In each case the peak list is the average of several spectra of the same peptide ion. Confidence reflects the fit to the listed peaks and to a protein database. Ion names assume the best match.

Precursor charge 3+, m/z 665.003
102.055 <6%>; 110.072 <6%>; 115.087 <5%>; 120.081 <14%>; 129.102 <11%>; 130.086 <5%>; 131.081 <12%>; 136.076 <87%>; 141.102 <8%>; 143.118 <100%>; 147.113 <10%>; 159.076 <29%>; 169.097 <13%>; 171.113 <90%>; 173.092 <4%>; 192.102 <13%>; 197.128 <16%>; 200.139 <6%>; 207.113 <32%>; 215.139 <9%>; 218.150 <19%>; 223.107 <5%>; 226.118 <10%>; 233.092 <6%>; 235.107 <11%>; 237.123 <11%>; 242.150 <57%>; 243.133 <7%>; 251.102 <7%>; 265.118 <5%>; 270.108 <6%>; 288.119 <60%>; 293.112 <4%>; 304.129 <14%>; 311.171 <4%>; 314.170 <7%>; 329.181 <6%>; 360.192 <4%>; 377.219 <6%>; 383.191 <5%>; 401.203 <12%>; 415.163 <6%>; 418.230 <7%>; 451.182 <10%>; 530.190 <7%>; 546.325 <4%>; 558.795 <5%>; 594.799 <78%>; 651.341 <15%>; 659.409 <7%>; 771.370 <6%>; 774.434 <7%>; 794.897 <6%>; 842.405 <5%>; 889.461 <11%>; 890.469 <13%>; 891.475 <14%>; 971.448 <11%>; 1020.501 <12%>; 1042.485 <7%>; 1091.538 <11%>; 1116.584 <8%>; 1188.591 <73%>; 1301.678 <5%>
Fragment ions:
147.113 y(1)
218.150 y(2)
418.230 y(4)
546.325 y(5)
659.409 y(6)
774.434 y(7)
889.461 y(8)
1020.501 y(9)
1091.538 y(10)
1188.591 y(11)
594.799 y(11)++
1301.678 y(12)
651.341 y(12)++
794.897 y(15)++
171.113 b(2)
242.150 b(3)
129.102 y(1)-H2O
130.086 y(1)-NH3
200.139 y(2)-H2O
329.181 y(3)-H2O
401.203 y(4)-NH3
143.118 a(2)
131.081 internal SA-CO
141.102 internal PA-CO
159.076 internal SA
169.097 internal PA
207.113 internal AY-CO
215.139 internal EL-CO
223.107 internal YS-CO
233.092 internal YS-H2O
235.107 internal AY
243.133 internal EL
251.102 internal YS
270.108 internal SAE-H2O
288.119 internal SAE
314.170 internal AEL
415.163 internal PAMD
451.182 internal YSAE
530.190 internal PAMDD
102.055 imm E
136.076 imm Y
Rank 1: GLAYSAELPAMDDLKAEAK
Est. probability: 99%
Mods: none | Formula: C87H141N21O30S | Order taken from the database: G1-L2, S5-E7, A16-E17

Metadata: Material from Escherichia coli was analysed. Fragmentation by HCD.